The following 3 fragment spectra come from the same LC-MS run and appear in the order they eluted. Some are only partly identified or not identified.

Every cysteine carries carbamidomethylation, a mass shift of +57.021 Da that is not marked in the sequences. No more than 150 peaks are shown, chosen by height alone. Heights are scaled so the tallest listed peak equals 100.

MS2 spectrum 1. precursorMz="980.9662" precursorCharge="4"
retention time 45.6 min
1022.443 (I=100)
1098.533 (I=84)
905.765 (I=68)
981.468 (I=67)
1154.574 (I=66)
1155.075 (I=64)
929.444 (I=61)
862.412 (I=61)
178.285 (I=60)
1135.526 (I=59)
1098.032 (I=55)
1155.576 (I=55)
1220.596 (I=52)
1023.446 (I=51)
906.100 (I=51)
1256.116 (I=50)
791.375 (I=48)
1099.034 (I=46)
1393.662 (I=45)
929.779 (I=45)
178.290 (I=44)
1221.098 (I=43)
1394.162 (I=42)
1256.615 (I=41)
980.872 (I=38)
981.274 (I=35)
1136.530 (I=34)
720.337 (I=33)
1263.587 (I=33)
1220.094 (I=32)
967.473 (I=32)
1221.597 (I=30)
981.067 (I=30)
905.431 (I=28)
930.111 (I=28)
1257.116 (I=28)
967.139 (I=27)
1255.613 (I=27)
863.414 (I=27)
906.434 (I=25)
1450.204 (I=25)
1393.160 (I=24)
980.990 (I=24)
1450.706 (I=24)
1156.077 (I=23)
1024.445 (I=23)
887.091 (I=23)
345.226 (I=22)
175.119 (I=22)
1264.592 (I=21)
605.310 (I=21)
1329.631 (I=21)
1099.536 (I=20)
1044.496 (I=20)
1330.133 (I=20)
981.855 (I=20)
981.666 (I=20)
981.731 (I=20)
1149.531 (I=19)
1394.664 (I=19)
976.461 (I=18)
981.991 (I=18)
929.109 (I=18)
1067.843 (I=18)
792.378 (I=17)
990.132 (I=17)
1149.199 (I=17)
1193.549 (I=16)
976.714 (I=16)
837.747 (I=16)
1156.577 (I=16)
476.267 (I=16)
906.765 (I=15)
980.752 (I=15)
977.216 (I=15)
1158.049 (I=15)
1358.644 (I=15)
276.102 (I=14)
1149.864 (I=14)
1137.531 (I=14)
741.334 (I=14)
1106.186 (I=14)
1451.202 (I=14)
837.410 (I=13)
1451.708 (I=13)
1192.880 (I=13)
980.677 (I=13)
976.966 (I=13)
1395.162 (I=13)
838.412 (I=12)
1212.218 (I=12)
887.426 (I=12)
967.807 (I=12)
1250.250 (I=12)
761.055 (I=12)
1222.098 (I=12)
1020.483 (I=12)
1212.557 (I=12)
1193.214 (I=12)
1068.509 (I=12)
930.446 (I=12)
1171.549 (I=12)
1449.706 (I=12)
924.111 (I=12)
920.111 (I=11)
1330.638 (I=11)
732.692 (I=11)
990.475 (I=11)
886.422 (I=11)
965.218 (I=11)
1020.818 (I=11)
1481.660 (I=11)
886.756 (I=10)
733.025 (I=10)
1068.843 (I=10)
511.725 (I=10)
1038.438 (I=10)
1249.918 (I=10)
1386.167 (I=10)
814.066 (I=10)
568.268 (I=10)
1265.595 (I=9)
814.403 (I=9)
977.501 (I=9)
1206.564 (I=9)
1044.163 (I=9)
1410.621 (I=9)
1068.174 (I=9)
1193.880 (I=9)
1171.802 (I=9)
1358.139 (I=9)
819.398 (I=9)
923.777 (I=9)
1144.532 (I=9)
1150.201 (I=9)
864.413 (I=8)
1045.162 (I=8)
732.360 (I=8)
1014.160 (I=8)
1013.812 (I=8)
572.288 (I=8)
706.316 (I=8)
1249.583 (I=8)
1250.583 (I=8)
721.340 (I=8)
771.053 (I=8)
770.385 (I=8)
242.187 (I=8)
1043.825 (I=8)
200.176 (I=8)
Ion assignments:
mz,ion
175.119,y_1
276.102,internal AM[Oxidation]G
345.226,y_3
476.267,y_4
511.725,y_9 2+
568.268,y_10 2+
572.288,b_5
605.310,y_5
720.337,y_6
721.340,y_6 M+1
732.360,b_20 3+
732.692,b_20 3+ M+1
733.025,b_20 3+ M+2
741.334,y_14 2+
791.375,y_7
792.378,y_7 M+1
837.410,b_23 3+
837.747,b_23 3+ M+1
862.412,y_8
863.414,y_8 M+1
864.413,y_8 M+2
886.422,b_24 3+
886.756,b_24 3+ M+1
887.091,b_24 3+ M+2
887.426,b_24 3+ M+3
905.431,b_25 3+
905.765,b_25 3+ M+1
906.100,b_25 3+ M+2
906.434,b_25 3+ M+3
929.109,b_26 3+
929.444,b_26 3+ M+1
929.779,b_26 3+ M+2
930.111,b_26 3+ M+3
976.461,prec-NH3 4+
976.714,prec-NH3 4+ M+1
976.966,prec-NH3 4+ M+2
977.216,prec-NH3 4+ M+3
1022.443,y_9
1023.446,y_9 M+1
1024.445,y_9 M+2
1043.825,b_29 3+
1044.163,b_29 3+ M+1
1044.496,b_29 3+ M+2
1098.032,b_20 2+
1098.533,b_20 2+ M+1
1099.034,b_20 2+ M+2
1099.536,b_20 2+ M+3
1135.526,y_10
1136.530,y_10 M+1
1137.531,y_10 M+2
1154.574,b_21 2+
1155.075,b_21 2+ M+1
1155.576,b_21 2+ M+2
1156.077,b_21 2+ M+3
1206.564,y_11
1220.094,b_22 2+
1220.596,b_22 2+ M+1
1221.098,b_22 2+ M+2
1221.597,b_22 2+ M+3
1255.613,b_23 2+
1256.116,b_23 2+ M+1
1256.615,b_23 2+ M+2
1257.116,b_23 2+ M+3
1263.587,y_12
1264.592,y_12 M+1
1265.595,y_12 M+2
1393.160,b_26 2+
1393.662,b_26 2+ M+1
1394.162,b_26 2+ M+2
1394.664,b_26 2+ M+3
1410.621,y_13
1449.706,b_27 2+
1450.204,b_27 2+ M+1
1450.706,b_27 2+ M+2
1451.202,b_27 2+ M+3
1481.660,y_14
Rank 1: AMQQILSQPHRPTAVFCGGDIMAM[Oxidation]GALCAADEMGLR selected as M+1
Assignment confidence: confident
Bonds covered: 16 of 35
Stretches of unproven order: A1-I5, L6-D20, G34-L35

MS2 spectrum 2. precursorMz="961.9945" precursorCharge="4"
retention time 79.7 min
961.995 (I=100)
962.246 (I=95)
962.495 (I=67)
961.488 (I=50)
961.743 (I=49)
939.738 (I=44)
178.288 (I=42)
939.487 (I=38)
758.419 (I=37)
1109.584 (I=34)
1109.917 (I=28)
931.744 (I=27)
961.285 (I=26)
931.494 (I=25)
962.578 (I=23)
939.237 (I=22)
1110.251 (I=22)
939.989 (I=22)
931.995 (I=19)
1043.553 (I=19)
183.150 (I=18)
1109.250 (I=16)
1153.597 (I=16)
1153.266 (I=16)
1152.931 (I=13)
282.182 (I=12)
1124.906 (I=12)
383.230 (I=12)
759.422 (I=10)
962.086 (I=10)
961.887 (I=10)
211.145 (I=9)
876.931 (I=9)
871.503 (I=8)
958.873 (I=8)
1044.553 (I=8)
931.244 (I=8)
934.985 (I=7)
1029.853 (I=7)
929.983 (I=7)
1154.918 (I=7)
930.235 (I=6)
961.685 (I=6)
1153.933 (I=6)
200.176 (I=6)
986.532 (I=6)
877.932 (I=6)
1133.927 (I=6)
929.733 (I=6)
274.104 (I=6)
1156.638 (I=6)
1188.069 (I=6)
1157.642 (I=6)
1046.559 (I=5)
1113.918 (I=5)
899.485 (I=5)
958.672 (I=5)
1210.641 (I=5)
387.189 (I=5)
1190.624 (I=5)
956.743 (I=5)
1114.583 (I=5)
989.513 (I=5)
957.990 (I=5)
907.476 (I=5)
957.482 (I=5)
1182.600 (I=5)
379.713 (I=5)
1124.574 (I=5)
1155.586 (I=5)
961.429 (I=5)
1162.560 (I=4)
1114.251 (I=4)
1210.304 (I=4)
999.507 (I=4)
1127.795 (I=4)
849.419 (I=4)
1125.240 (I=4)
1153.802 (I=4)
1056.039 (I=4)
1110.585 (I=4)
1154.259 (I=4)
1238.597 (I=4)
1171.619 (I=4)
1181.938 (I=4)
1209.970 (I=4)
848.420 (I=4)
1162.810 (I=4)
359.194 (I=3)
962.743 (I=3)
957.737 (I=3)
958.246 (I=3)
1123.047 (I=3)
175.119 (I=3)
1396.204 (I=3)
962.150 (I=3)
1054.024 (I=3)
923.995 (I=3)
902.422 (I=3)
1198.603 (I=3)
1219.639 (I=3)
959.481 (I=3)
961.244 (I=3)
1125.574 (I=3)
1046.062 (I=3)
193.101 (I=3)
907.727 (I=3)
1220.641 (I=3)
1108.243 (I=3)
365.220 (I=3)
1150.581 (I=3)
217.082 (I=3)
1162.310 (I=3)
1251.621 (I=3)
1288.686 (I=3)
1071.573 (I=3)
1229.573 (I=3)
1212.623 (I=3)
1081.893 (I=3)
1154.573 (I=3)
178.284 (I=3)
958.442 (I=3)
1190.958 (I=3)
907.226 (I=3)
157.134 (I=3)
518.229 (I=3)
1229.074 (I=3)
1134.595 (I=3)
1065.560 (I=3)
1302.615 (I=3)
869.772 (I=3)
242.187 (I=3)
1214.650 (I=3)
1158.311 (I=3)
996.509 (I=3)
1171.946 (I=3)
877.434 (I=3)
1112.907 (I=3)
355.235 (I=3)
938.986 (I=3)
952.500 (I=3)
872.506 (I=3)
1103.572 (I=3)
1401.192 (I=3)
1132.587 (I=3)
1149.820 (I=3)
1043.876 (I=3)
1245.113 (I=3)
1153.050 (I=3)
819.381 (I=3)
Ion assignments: none
Rank 1: not identified

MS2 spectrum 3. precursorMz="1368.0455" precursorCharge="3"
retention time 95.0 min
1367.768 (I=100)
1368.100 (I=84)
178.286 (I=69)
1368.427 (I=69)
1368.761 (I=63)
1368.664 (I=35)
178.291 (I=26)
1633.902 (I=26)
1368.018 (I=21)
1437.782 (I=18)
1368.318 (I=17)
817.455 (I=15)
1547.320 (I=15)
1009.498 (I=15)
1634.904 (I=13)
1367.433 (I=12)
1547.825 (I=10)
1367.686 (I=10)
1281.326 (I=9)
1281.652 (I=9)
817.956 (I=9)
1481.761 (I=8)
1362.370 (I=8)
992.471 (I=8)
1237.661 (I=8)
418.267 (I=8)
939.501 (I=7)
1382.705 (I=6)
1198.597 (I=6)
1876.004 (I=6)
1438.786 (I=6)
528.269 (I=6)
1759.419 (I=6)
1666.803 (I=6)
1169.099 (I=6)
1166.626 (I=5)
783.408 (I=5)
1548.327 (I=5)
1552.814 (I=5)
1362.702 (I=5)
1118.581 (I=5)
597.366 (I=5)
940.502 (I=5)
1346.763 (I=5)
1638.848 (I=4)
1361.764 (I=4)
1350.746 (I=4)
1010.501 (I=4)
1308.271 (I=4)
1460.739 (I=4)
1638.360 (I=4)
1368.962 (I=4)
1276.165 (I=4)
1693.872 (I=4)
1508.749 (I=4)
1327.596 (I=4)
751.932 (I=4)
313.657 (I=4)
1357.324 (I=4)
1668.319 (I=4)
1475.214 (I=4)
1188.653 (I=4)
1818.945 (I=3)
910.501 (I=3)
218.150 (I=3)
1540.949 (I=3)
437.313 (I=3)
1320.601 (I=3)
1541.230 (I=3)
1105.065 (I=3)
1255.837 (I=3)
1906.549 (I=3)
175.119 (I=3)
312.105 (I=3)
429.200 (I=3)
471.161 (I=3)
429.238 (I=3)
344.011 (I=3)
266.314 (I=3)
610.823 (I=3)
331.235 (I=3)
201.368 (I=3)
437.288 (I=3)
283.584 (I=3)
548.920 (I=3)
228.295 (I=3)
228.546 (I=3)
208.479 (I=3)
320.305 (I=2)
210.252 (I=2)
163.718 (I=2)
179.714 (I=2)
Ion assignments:
mz,ion
218.150,y_2
331.235,y_3
418.267,y_4
429.200,b_4
528.269,b_5
610.823,y_11-NH3 2+
783.408,y_7
817.455,y_15 2+
817.956,y_15 2+ M+1
939.501,y_8
940.502,y_8 M+1
992.471,b_10-NH3
1009.498,b_10
1010.501,b_10 M+1
1166.626,y_10
1237.661,y_11
1350.746,y_12
1362.370,prec-NH3 3+
1362.702,prec-NH3 3+ M+1
1382.705,b_13
1437.782,y_13
1438.786,y_13 M+1
1481.761,b_14
1547.320,y_30 2+
1547.825,y_30 2+ M+1
1548.327,y_30 2+ M+2
1552.814,b_15
1633.902,y_15
1634.904,y_15 M+1
1759.419,y_34 2+
1876.004,y_18
Rank 1: GIEEVGPNNVPYIVATITSNSAGGQPVSLANLK[Formyl]AMYSIAK
Assignment confidence: unlikely

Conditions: The sample derives from Escherichia coli. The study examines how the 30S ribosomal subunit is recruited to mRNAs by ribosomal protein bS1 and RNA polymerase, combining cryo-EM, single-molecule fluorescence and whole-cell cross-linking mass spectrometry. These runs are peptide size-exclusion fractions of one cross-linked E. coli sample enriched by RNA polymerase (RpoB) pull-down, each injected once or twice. Conditions of this sample: fraction: peptide SEC fraction 5. Proteins were proteolysed with trypsin. The fragmentation method was HCD, and the measurements were made on Orbitrap Fusion Lumos.